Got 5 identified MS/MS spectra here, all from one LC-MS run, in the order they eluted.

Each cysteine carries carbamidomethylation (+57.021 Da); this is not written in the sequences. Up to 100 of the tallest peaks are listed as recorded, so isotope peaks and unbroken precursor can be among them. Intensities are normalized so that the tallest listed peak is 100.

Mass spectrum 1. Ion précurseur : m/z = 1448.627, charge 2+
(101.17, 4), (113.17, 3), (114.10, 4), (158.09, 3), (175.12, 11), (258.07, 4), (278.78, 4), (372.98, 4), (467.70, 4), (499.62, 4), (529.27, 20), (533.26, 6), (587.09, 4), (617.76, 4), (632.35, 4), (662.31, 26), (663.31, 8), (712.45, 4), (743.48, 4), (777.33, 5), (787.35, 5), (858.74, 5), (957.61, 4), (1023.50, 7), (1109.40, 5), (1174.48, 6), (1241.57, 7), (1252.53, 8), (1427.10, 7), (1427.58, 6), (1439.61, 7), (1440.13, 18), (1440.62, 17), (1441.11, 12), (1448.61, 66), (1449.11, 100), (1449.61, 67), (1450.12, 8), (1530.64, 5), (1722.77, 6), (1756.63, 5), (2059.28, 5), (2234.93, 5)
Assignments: 175.12 (y1+ +R) | 533.26 (y4+ +EQT) | 662.31 (y5+ +E) | 777.33 (y6+ +D) | 1252.53 (y11+) | 1722.77 (y16+) | 529.27 (b4+) | 787.35 (b6+ +EE) | 1174.48 (b9+ +EEE) | 2234.93 (b20+) | 1439.61 (parent-H2O++) | 1440.13 (parent-NH3++) | 663.31 (y5+ M+1) | 1440.62 (parent-NH3++ M+1)
Potential peptides:
* KREDEEEEEGSIVNGSTTEDEEQTR | 0.90
Modifications: none | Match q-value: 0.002 | Precursor neutral mass: 2895.239 Da

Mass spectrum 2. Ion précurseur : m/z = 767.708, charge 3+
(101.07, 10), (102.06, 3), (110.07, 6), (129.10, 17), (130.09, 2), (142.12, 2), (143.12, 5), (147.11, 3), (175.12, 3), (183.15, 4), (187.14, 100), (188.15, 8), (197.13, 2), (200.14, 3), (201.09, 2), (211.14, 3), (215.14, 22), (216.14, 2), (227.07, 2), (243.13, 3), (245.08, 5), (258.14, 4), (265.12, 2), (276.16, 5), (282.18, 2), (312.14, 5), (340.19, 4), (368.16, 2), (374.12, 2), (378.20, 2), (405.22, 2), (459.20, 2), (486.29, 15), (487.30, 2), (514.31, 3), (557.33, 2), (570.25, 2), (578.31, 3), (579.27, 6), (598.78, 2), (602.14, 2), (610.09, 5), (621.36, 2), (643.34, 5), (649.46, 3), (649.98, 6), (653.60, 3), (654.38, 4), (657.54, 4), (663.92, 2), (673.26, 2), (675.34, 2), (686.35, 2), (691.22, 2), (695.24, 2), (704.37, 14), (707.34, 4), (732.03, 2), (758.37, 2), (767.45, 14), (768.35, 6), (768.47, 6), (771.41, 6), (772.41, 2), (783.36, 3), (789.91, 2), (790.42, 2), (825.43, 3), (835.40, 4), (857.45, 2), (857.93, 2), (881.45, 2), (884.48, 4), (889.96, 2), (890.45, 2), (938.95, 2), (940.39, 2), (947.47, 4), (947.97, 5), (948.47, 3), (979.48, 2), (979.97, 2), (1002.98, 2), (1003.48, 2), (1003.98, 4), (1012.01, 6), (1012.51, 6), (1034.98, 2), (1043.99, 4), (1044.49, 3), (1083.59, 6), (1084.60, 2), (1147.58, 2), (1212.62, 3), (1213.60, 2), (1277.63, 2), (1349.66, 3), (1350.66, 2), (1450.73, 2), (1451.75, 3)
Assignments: 147.11 (y1+ +K) | 578.31 (y4+ +M[+15.9949]RQ) | 707.34 (y5+ +E) | 835.40 (y6+ +Q) | 1147.58 (y9+ +AQI) | 857.45 (y14++) | 979.48 (y16++ +DE) | 1043.99 (y17++ +E) | 215.14 (b2+ +TL) | 459.20 (b4+ +ED) | 129.10 (y1-H2O+) | 130.09 (y1-NH3+) | 258.14 (y2-NH3+) | 514.31 (y4-CH4SO+) | 771.41 (y6-CH4SO+) | 1083.59 (y9-CH4SO+) | 1450.73 (y12-CH4SO+) | 947.47 (y16-CH4SO++) | 1034.98 (y17-H2O++) | 197.13 (b2-H2O+) | 187.14 (a2+) | 368.16 (internal THE) | 374.12 (internal EDE) | 101.07 (immonium Q) | 102.06 (immonium E) | 110.07 (immonium H) | 188.15 (a2+ M+1) | 216.14 (b2+ M+1) | 772.41 (y6-CH4SO+ M+1) | 947.97 (y16-CH4SO++ M+1) | 948.47 (y16-CH4SO++ M+2) | 1044.49 (y17++ M+1) | 1084.60 (y9-CH4SO+ M+1) | 1451.75 (y12-CH4SO+ M+1)
Potential peptides:
* TLEDEAKTHEAQIQEM[+15.9949]RQK | 0.99
Modifications: oxidation on M16 | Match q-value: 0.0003 | Precursor neutral mass: 2300.102 Da

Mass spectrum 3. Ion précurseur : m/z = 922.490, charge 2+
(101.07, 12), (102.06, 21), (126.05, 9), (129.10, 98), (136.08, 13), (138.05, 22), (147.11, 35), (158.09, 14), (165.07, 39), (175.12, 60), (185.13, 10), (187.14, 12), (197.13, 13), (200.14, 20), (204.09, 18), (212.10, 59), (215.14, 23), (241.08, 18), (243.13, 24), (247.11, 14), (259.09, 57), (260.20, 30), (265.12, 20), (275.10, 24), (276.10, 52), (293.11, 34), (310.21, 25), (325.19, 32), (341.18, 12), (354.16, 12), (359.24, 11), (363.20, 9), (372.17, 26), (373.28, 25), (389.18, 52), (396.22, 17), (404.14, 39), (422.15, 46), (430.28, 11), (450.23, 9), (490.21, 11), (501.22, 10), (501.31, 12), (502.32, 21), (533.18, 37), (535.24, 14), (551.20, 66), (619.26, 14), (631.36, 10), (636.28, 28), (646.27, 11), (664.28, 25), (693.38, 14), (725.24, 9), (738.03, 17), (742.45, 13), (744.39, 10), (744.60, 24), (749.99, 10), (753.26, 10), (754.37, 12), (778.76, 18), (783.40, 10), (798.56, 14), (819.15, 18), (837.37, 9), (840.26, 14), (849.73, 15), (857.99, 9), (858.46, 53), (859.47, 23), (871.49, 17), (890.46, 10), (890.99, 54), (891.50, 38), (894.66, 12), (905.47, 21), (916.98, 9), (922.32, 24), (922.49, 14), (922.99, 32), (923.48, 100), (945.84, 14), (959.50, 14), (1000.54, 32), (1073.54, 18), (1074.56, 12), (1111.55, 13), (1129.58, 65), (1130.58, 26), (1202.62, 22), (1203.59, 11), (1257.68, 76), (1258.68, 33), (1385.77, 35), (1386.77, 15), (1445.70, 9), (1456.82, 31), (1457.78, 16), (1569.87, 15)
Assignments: 175.12 (y1+ +R) | 363.20 (y3+ +ST) | 450.23 (y4+ +S) | 858.46 (y8+) | 959.50 (y9+ +T) | 1073.54 (y10+ +N) | 1202.62 (y11+ +E) | 1445.70 (y13+ +DK) | 215.14 (b2+ +LT) | 158.09 (y1-NH3+) | 744.39 (y7-NH3+) | 197.13 (b2-H2O+) | 310.21 (b3-H2O+) | 187.14 (a2+) | 922.49 (parent++) | 102.06 (immonium E) | 859.47 (y8+ M+1)
Potential peptides:
* LTLADKENTPPTLSSTR | 0.90
Modifications: none | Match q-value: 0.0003 | Precursor neutral mass: 1842.965 Da

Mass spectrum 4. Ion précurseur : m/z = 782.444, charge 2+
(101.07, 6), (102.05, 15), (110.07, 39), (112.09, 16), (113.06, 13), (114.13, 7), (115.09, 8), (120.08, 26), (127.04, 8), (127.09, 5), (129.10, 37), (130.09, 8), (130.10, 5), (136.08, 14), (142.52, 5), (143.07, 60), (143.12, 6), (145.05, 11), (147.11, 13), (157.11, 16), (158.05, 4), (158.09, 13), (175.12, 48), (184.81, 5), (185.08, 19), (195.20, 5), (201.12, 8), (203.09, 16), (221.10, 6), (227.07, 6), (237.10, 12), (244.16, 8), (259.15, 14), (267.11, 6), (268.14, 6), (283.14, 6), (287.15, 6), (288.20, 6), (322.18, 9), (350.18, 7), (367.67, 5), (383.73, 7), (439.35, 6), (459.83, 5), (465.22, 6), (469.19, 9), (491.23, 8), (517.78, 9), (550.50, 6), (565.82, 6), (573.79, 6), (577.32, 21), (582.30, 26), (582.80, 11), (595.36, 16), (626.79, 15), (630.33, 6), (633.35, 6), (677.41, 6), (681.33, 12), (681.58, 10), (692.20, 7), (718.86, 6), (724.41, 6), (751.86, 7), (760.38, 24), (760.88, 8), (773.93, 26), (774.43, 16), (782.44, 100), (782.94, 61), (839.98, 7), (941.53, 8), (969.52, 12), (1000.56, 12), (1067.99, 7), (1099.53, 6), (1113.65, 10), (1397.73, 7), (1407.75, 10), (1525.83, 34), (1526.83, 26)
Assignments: 175.12 (y1+ +R) | 288.20 (y2+ +L) | 595.36 (y5+ +HGL) | 724.41 (y6+ +E) | 1000.56 (y8+ +LY) | 1113.65 (y9+ +I) | 1407.75 (y11+ +FF) | 677.41 (b5+) | 969.52 (b7+ +YE) | 582.30 (b9++ +HG) | 157.11 (y1-H2O+) | 158.09 (y1-NH3+) | 287.15 (b2-NH3+) | 573.79 (b9-NH3++) | 630.33 (b10-NH3++) | 773.93 (parent-NH3++) | 782.44 (parent++) | 102.05 (immonium E) | 110.07 (immonium H) | 112.09 (immonium R-NH3) | 120.08 (immonium F) | 136.08 (immonium Y) | 582.80 (b9++ M+1) | 774.43 (parent-NH3++ M+1) | 782.94 (parent++ M+1)
Potential peptides:
* RFFILYEHGLLR | 0.99
Modifications: none | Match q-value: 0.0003 | Precursor neutral mass: 1562.873 Da

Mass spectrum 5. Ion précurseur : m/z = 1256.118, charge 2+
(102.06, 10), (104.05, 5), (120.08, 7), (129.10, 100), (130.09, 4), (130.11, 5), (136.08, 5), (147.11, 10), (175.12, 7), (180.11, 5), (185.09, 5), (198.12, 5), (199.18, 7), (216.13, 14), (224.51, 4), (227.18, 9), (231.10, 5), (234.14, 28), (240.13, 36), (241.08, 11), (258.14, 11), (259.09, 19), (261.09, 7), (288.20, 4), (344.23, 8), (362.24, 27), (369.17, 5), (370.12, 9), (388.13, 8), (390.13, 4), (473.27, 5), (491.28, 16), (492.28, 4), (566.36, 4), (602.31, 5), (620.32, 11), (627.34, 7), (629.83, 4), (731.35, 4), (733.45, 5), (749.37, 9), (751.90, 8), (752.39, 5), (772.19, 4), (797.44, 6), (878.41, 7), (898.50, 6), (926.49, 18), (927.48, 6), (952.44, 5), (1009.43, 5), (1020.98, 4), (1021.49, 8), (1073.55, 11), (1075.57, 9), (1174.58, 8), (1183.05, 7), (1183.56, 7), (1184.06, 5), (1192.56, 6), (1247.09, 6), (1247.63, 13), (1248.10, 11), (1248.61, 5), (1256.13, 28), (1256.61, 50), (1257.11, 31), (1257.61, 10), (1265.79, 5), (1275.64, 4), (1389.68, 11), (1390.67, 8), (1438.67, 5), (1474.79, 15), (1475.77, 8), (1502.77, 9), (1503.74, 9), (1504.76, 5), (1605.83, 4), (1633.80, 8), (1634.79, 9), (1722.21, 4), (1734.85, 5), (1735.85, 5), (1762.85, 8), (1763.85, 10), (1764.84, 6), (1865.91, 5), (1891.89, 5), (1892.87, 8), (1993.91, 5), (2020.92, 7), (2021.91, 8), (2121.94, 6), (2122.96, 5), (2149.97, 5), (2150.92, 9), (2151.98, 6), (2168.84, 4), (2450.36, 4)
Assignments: 147.11 (y1+ +K) | 234.14 (y2+ +S) | 362.24 (y3+ +K) | 491.28 (y4+ +E) | 620.32 (y5+ +E) | 749.37 (y6+ +E) | 878.41 (y7+ +E) | 1009.43 (y8+ +M) | 1438.67 (y12+) | 1020.98 (y17++) | 227.18 (b2+ +LL) | 627.34 (b5+ +EDR) | 797.44 (b7+ +VA) | 926.49 (b8+ +E) | 1073.55 (b9+ +F) | 1275.64 (b11+ +TT) | 1389.68 (b12+ +N) | 1502.77 (b13+ +L) | 751.90 (b13++) | 1633.80 (b14+ +M) | 1762.85 (b15+ +E) | 1891.89 (b16+ +E) | 2020.92 (b17+ +E) | 2149.97 (b18+ +E) | 1183.05 (b20++ +KS) | 129.10 (y1-H2O+) | 130.09 (y1-NH3+) | 216.13 (y2-H2O+) | 344.23 (y3-H2O+) | 473.27 (y4-H2O+) | 602.31 (y5-H2O+) | 731.35 (y6-H2O+) | 629.83 (b11-NH3++) | 199.18 (a2+) | 898.50 (a8+) | 1734.85 (a15+) | 1247.09 (parent-H2O++) | 1247.63 (parent-NH3++) | 231.10 (internal EE-CO) | 240.13 (internal EK-H2O) | 241.08 (internal EE-H2O) | 258.14 (internal EK) | 259.09 (internal EE) | 261.09 (internal ME) | 370.12 (internal EEE-H2O) | 388.13 (internal EEE) | 390.13 (internal MEE) | 102.06 (immonium E) | 104.05 (immonium M) | 120.08 (immonium F) | 130.11 (y1-H2O+ M+1) | 492.28 (y4+ M+1) | 1021.49 (y17++ M+1) | 1183.56 (b20++ M+1) | 1184.06 (b20++ M+2) | 1390.67 (b12+ M+1) | 1735.85 (a15+ M+1) | 1763.85 (b15+ M+1) | 1764.84 (b15+ M+2) | 2021.91 (b17+ M+1)
Potential peptides:
* LLEDRVAEFTTNLMEEEEKSK | 0.99
Modifications: none | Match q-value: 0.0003 | Precursor neutral mass: 2510.221 Da

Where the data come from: The sample material stems from Mus musculus. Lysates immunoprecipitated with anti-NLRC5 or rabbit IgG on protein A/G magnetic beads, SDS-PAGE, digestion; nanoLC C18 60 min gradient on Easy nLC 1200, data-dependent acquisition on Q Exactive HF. Enzyme used for proteolysis: trypsin. MS instrument: Q Exactive HF | fragmentation: HCD.